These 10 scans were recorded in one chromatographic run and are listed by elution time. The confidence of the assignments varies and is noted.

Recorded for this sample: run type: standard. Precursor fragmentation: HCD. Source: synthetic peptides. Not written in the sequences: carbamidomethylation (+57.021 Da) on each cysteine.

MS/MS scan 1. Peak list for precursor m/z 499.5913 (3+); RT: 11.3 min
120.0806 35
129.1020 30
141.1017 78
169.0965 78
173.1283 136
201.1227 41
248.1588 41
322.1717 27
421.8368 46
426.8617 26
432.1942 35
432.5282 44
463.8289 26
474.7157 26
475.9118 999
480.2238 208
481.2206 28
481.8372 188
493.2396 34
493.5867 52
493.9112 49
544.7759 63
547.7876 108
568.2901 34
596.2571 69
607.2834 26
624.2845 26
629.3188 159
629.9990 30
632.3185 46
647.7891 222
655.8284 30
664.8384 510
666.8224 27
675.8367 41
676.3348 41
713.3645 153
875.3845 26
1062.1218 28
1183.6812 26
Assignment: APAYTLHSRHSEK (prob. 0.90)
Modifications: none | Formula: C65H101N21O20 | Order not shown by the fragments: T5-E12
Fragment annotation: [(129.10, "y1-H2O"), (141.10, "a2"), (169.10, "b2"), (475.91, "y12 3+"), (493.59, "precursor-H2O 3+"), (493.91, "precursor-NH3 3+"), (547.79, "y9 2+"), (629.32, "y10 2+"), (655.83, "y11-H2O 2+"), (664.84, "y11 2+"), (666.82, "b12-H2O 2+"), (675.84, "b12 2+"), (676.33, "b12 2+ iso1"), (713.36, "y12 2+")]

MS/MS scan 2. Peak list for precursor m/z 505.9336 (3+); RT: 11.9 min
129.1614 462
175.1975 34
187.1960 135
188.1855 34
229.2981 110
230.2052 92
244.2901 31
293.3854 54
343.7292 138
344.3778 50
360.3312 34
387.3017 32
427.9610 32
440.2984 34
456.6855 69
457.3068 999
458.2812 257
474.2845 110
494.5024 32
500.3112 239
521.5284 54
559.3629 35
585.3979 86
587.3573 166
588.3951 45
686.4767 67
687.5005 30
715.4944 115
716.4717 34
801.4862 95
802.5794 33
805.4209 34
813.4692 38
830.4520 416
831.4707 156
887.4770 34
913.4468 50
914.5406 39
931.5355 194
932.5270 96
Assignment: RTESLQDTKPANR (prob. 0.60)
Fragment annotation: [(913.45, "b8-H2O")]

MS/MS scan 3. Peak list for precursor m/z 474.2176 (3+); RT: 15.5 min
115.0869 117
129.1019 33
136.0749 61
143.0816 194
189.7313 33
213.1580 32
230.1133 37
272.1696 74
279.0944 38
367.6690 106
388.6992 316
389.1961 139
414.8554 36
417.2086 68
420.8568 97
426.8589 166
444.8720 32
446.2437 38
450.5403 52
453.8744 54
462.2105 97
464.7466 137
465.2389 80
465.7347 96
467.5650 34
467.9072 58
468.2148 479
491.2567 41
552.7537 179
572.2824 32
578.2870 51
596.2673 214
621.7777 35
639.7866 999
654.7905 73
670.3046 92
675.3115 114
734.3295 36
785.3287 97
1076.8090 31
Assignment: AASSCGLCGREPR (prob. 0.90)
Modifications: only the fixed ones | Formula: C54H93N21O20S2 | Order not shown by the fragments: C5-E11, P12-R13
Fragment annotation: [(115.09, "a2"), (143.08, "b2"), (230.11, "b3"), (272.17, "y2"), (426.86, "y11 3+"), (450.54, "y12 3+"), (468.21, "precursor-H2O 3+"), (552.75, "y9 2+"), (596.27, "y10 2+"), (639.79, "y11 2+"), (675.31, "y12 2+")]

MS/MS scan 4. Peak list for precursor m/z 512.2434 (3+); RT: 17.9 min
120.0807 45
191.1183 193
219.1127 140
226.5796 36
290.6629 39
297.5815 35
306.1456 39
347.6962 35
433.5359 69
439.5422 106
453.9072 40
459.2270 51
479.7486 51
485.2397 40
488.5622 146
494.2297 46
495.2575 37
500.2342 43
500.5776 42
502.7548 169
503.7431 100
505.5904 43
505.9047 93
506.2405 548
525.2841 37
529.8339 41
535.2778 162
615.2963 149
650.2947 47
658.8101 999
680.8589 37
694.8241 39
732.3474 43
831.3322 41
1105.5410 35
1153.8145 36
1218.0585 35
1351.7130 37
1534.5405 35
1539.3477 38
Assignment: AFSCGSDLTRHQR (prob. 0.90)
Modifications: only the fixed ones | Formula: C62H99N23O21S | Order not shown by the fragments: G5-R13
Fragment annotation: [(120.08, "immonium F"), (191.12, "a2"), (219.11, "b2"), (306.15, "b3"), (439.54, "y11 3+"), (488.56, "y12 3+"), (506.24, "precursor-H2O 3+"), (535.28, "y9 2+"), (615.30, "y10 2+"), (650.29, "y11-NH3 2+"), (658.81, "y11 2+"), (732.35, "y12 2+")]

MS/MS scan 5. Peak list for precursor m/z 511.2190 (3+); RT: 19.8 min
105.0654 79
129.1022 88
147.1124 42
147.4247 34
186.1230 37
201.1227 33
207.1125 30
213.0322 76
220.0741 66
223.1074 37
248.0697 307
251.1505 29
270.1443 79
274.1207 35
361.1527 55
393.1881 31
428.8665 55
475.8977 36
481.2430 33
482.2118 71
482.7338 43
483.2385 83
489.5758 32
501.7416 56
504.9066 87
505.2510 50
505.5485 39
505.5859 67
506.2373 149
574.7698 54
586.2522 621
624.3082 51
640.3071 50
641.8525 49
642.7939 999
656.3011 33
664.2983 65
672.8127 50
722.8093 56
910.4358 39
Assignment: SCICSECGRGFAK (prob. 0.90)
Modifications: only the fixed ones | Formula: C60H98N20O21S3 | Order not shown by the fragments: S5-A12
Fragment annotation: [(129.10, "y1-H2O"), (147.11, "y1"), (201.12, "y2-NH3"), (220.07, "a2"), (248.07, "b2"), (274.12, "int. CI"), (361.15, "b3"), (428.87, "y11 3+"), (482.21, "y12 3+"), (505.55, "precursor-NH3 3+"), (506.24, "y9 2+"), (586.25, "y10 2+"), (642.79, "y11 2+"), (722.81, "y12 2+")]

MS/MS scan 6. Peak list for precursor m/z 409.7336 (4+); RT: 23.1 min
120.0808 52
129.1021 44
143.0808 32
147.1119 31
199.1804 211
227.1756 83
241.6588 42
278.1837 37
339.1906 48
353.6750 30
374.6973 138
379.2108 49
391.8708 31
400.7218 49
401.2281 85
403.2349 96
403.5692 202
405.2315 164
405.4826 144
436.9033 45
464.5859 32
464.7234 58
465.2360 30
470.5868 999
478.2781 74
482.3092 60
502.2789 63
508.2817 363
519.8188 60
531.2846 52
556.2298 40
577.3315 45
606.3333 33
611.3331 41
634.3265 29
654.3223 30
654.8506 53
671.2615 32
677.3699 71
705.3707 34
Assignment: LLTSWHKCKPPLR (prob. 0.90)
Modifications: only the fixed ones | Formula: C75H122N22O17S | Order not shown by the fragments: W5-K9, P10-R13
Fragment annotation: [(199.18, "a2"), (227.18, "b2"), (241.66, "y4 2+"), (405.23, "precursor-H2O 4+"), (405.48, "precursor-NH3 4+"), (436.90, "y10 3+"), (470.59, "y11 3+"), (482.31, "y4"), (508.28, "y12 3+"), (611.33, "y9 2+"), (654.85, "y10 2+"), (705.37, "y11 2+")]

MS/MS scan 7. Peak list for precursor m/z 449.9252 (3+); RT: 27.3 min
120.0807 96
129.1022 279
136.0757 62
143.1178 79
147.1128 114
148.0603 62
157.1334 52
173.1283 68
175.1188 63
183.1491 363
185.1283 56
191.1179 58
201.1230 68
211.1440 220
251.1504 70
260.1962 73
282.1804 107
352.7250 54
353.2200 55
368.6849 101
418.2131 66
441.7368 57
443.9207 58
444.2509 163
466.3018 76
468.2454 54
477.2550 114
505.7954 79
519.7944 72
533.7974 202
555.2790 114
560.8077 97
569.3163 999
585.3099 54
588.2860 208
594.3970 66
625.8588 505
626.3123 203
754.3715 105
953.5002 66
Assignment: PLAIAKQASFSSK (prob. 0.99)
Modifications: none | Formula: C61H102N16O18 | Order not shown by the fragments: F10-S12
Fragment annotation: [(120.08, "immonium F"), (129.10, "y1-H2O"), (147.11, "y1"), (157.13, "int. LA-CO"), (183.15, "a2"), (185.13, "int. LA"), (211.14, "b2"), (282.18, "b3"), (352.73, "b7-H2O 2+"), (353.22, "b7-NH3 2+"), (368.68, "y7-H2O 2+"), (441.74, "y8 2+"), (443.92, "precursor-H2O 3+"), (444.25, "precursor-NH3 3+"), (466.30, "b5"), (468.25, "y4"), (477.26, "y9 2+"), (533.80, "y10 2+"), (555.28, "y5"), (560.81, "y11-NH3 2+"), (569.32, "y11 2+"), (594.40, "b6"), (625.86, "y12 2+"), (626.31, "y6"), (754.37, "y7"), (953.50, "y9")]

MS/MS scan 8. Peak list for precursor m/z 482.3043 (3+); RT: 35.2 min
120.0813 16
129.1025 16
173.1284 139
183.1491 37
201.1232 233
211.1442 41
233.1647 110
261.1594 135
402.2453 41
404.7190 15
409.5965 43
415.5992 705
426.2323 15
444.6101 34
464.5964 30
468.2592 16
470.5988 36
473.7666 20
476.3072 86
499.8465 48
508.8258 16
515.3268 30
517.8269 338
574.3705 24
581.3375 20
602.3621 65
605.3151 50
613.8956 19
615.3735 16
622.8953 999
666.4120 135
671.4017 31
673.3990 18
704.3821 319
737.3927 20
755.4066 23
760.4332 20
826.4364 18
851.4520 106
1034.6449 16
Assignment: LSPIPHTLLGIRK (prob. 0.90)
Modifications: none | Formula: C67H117N19O16 | Order not shown by the fragments: P5-K13
Fragment annotation: [(129.10, "y1-H2O"), (173.13, "a2"), (183.15, "int. PI-CO"), (201.12, "b2"), (211.14, "int. PI"), (415.60, "y11 3+"), (444.61, "y12 3+"), (508.83, "y9-H2O 2+"), (517.83, "y9 2+"), (574.37, "y10 2+"), (613.90, "y11-H2O 2+"), (622.90, "y11 2+"), (666.41, "y12 2+"), (1034.64, "y9")]
Probably co-isolated: ESLRLSSASLNIR, charge 3, m/z 482.61; its peaks: y3 402.25, y4 515.33, y5 602.36, y6 673.40, y7 760.43

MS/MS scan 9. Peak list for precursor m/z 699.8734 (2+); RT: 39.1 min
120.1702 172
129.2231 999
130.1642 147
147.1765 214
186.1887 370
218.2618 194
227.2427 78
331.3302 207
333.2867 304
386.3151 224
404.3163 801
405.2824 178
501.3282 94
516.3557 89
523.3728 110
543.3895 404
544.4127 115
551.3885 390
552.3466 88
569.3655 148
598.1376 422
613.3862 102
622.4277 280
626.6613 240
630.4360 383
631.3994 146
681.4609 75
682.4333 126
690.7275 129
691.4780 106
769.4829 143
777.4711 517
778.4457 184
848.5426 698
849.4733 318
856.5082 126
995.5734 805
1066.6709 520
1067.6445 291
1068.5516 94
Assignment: FGKAFAFSPDLAK (prob. 0.60)
Fragment annotation: no ion series assigned

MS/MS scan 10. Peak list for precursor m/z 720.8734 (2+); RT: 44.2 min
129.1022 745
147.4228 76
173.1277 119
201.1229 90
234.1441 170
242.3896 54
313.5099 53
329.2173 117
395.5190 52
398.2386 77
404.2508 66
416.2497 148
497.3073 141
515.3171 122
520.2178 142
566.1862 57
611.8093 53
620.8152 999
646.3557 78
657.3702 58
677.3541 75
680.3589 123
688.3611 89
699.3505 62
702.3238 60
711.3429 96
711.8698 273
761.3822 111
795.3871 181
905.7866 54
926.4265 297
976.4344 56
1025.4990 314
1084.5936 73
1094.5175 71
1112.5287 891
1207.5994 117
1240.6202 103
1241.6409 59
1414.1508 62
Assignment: SLKSVMDEFGISK (prob. 0.99)
Modifications: none | Formula: C63H105N15O21S | Order not shown by the fragments: E8-F9, S12-K13
Fragment annotation: [(129.10, "y1-H2O"), (173.13, "a2"), (201.12, "b2"), (234.14, "y2"), (329.22, "b3"), (398.24, "b4-H2O"), (404.25, "y4"), (416.25, "b4"), (497.31, "b5-H2O"), (515.32, "b5"), (611.81, "y11-H2O 2+"), (620.82, "y11 2+"), (646.36, "b6"), (677.35, "y12 2+"), (680.36, "y6"), (711.87, "precursor-H2O 2+"), (761.38, "b7"), (795.39, "y7"), (926.43, "y8"), (1025.50, "y9"), (1094.52, "b10"), (1112.53, "y10"), (1207.60, "b11"), (1240.62, "y11")]